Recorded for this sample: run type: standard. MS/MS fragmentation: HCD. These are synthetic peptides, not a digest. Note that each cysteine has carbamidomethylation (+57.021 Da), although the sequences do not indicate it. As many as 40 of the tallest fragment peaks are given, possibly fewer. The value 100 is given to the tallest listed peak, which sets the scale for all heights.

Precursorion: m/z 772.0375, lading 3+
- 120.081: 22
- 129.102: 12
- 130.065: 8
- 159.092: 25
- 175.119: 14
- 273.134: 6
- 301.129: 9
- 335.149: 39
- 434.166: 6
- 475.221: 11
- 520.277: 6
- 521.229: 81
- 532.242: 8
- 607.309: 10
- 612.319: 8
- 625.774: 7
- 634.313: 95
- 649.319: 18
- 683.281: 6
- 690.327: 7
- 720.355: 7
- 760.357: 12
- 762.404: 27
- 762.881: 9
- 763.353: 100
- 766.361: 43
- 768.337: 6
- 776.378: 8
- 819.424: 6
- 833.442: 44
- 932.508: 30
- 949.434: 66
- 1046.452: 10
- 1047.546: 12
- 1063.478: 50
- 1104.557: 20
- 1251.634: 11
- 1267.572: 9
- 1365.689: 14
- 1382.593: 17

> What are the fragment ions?
763.353: y5+
634.313: y4+
521.229: y3+
949.434: y6+
1063.478: y7+
833.442: b7+
766.361: precursor-NH3+++
335.149: y2+
932.508: b8+
762.404: b6+
159.092: W immonium
120.081: F immonium
1104.557: b10+
649.319: b5+
1382.593: y10+
175.119: y1+
475.221: y6++
1251.634: b11+
1046.452: y7-NH3+
1267.572: y9+
301.129: int NW
532.242: y7++
776.378: b13++
625.774: y9-NH3++
768.337: y12-NH3++
434.166: int DGFN
273.134: int NW-CO
683.281: y10-NH3++
520.277: b4+

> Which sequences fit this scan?
* LDKYELAVDGFNWELWCR, 99%